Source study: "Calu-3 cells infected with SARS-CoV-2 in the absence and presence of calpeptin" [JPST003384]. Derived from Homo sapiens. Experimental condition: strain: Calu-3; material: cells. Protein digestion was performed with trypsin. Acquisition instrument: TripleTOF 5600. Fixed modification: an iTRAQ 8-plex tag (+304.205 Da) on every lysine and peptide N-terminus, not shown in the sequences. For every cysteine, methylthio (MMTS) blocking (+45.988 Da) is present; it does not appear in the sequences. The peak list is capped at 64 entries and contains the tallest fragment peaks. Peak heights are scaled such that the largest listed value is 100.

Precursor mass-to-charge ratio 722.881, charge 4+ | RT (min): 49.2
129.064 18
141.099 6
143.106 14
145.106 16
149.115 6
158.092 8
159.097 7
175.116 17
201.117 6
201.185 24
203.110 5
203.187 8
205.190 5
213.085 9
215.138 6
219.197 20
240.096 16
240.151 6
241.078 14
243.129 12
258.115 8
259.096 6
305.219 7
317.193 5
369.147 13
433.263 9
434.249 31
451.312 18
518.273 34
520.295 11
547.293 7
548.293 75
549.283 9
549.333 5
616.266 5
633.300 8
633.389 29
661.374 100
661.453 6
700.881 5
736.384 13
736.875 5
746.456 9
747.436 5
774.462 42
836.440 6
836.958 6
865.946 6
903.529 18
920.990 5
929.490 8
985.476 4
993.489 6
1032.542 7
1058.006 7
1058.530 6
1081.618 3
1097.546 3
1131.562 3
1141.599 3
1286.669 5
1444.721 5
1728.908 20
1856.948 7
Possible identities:
1) ENLLEEQGSIALRQEQIDNQTR [confident]
PTMs: only the fixed ones; Theoretical neutral mass: 2887.4942 Da; Share of listed intensity explained: 53%; Bonds covered: 12 of 21; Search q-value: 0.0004; Protein: Spectrin alpha chain, non-erythrocytic 1 (SPTAN1, Q13813); Protein positions: 1033-1054; Organism: Homo sapiens; Observed mass: 2887.495 Da
Fragment annotation:
129.064 18 n/a
141.099 6 n/a
143.106 14 n/a
145.106 16 n/a
149.115 6 n/a
158.092 8 y1-NH3
159.097 7 n/a
175.116 17 y1
201.117 6 n/a
201.185 24 n/a
203.110 5 n/a
203.187 8 n/a
205.190 5 n/a
213.085 9 n/a
215.138 6 n/a
219.197 20 n/a
240.096 16 n/a
240.151 6 n/a
241.078 14 n/a
243.129 12 n/a
258.115 8 n/a
259.096 6 n/a
305.219 7 n/a
317.193 5 n/a
369.147 13 n/a
433.263 9 n/a
434.249 31 b1
451.312 18 n/a
518.273 34 y4
520.295 11 a2
547.293 7 n/a
548.293 75 b2
549.283 9 n/a
549.333 5 n/a
616.266 5 y5-NH3
633.300 8 y5
633.389 29 a3
661.374 100 b3
661.453 6 n/a
700.881 5 n/a
736.384 13 y12^2
736.875 5 n/a
746.456 9 n/a
747.436 5 n/a
774.462 42 b4
836.440 6 y14^2
836.958 6 n/a
865.946 6 n/a
903.529 18 n/a
920.990 5 n/a
929.490 8 n/a
985.476 4 y8-H2O
993.489 6 y17^2
1032.542 7 b6
1058.006 7 y18^2
1058.530 6 n/a
1081.618 3 n/a
1097.546 3 n/a
1131.562 3 n/a
1141.599 3 n/a
1286.669 5 b9-H2O
1444.721 5 n/a
1728.908 20 y15
1856.948 7 y16